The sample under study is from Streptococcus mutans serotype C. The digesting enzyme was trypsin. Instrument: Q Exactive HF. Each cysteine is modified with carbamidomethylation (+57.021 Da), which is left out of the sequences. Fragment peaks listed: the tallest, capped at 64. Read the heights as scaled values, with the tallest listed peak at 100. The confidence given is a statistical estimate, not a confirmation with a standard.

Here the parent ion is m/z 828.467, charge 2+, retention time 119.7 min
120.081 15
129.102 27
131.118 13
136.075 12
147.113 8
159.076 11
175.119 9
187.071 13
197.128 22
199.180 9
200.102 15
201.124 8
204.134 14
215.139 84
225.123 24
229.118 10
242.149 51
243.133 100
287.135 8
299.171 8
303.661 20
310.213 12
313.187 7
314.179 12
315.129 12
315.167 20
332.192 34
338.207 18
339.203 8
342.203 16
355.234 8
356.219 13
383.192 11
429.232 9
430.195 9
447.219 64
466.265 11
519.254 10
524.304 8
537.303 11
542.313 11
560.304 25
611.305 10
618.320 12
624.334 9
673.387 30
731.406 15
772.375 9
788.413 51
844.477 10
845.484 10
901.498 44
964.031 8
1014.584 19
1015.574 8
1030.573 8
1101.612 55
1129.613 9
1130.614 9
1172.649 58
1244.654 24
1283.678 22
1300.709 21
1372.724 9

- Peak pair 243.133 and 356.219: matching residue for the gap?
  The residue matching the gap of 113.086 is leucine or isoleucine (L/I), residue mass 113.084.

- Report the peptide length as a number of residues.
  Peptide length = 15 residues.

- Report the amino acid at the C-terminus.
  That is lysine (K).

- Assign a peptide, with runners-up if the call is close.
  ELIQASLLDLIDQGK (99%)

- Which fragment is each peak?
  y1-H2O = 129.102, y1 = 147.113, int(AS) = 159.076, int(QA) = 200.102, int(SL) = 201.124, y2 = 204.134, a2 = 215.139, b2-H2O = 225.123, int(LD) = 229.118, int(IQ) = 242.149, b2 = 243.133, int(QAS) = 287.135, int(IQA) = 313.187, y3-H2O = 314.179, y3-NH3 = 315.167, y3 = 332.192, b3-H2O = 338.207, int(LLD) = 342.203, int(LIQ) = 355.234, b3 = 356.219, int(SLLD) = 429.232, y4-NH3 = 430.195, y4 = 447.219, b4-H2O = 466.265, b5-H2O = 537.303, y5 = 560.304, b6-H2O = 624.334, y6 = 673.387, y7 = 788.413, y8 = 901.498, y9 = 1014.584, y10 = 1101.612, y11 = 1172.649, y12-NH3 = 1283.678, y12 = 1300.709
Looks chimeric with: GEQLEAAINALKNGEVLLVENTR, charge 3, m/z 827.78; its peaks: y1 = 175.119, b2 = 187.071, b3 = 315.129, y4 = 519.254, y5 = 618.320, y6 = 731.406, y10 = 1129.613